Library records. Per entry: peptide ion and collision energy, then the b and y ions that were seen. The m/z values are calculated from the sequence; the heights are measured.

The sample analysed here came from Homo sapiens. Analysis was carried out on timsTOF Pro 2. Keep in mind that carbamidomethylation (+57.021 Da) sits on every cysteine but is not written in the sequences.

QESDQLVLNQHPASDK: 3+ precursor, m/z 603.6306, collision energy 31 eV
(517.262 1000)(y5) (896.422 891)(y8) (505.257 848)(y9 2+) (554.791 596)(y10 2+) (611.333 593)(y11 2+) (1009.506 590)(y9)
(782.379 399)(y7) (420.209 368)(y4) (776.392 360)(y14 2+) (675.362 326)(y12 2+) (588.226 259)(b5) (327.664 244)(y6 2+)
(732.876 230)(y13 2+) (448.715 222)(y8 2+) (800.378 222)(b7) (1221.659 216)(y11) (349.172 205)(y3) (654.321 205)(y6)
(774.376 191)(b14 2+) (258.108 188)(b2) (1108.575 188)(y10) (646.815 183)(b11 2+) (840.913 171)(y15 2+) (701.310 160)(b6)
(831.890 160)(b15 2+) (1027.505 115)(b9) (391.693 110)(y7 2+) (345.140 81)(b3) (460.167 81)(b4) (913.463 56)(b8)
(1155.564 34)(b10)

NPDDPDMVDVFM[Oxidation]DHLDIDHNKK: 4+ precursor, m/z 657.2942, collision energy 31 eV
(526.310 1000)(y4) (691.330 909)(y11 2+) (442.157 754)(b4) (871.912 709)(y14 2+) (764.864 682)(y12 2+) (754.421 673)(y6)
(814.398 618)(y13 2+) (617.812 609)(y10 2+) (982.532 555)(y8) (785.277 509)(b7) (327.130 482)(b3) (654.237 373)(b6)

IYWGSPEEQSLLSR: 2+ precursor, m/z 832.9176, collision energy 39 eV
(463.234 1000)(b3) (832.452 936)(y7) (277.155 923)(b2) (262.151 872)(y2) (375.235 795)(y3) (961.495 680)(y8)
(1145.580 654)(y10) (1202.601 628)(y11) (1058.548 615)(y9) (1388.680 603)(y12) (1177.516 590)(b10) (704.340 449)(b6)
(520.255 359)(b4) (575.351 346)(y5) (607.287 269)(b5)

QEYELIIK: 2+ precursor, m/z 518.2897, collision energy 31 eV
(778.471 1000)(y6) (615.408 930)(y5) (486.365 715)(y4) (260.197 615)(y2) (421.172 400)(b3) (550.214 375)(b4)
(258.108 335)(b2) (663.298 330)(b5) (373.281 320)(y3) (907.513 290)(y7) (776.383 265)(b6)

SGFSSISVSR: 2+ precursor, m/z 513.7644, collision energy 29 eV
(735.400 1000)(y7) (648.367 455)(y6) (448.251 259)(y4) (561.336 235)(y5) (361.219 65)(y3) (292.129 58)(b3)
(882.468 56)(y8) (939.489 37)(y9) (262.151 35)(y2) (379.161 23)(b4) (466.193 22)(b5) (765.378 15)(b8)
(579.277 8)(b6) (666.309 2)(b7)

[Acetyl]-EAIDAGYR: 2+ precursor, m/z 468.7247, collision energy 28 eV
(466.241 1000)(y4) (694.352 711)(y6) (581.268 426)(y5) (338.182 394)(y2) (395.204 361)(y3) (599.267 354)(b6)
(762.330 261)(b7) (542.246 209)(b5) (765.389 205)(y7) (471.209 112)(b4)

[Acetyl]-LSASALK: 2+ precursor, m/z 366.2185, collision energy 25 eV
(489.303 1000)(y5) (260.197 483)(y2) (243.134 313)(b2) (418.266 231)(y4) (331.234 60)(y3)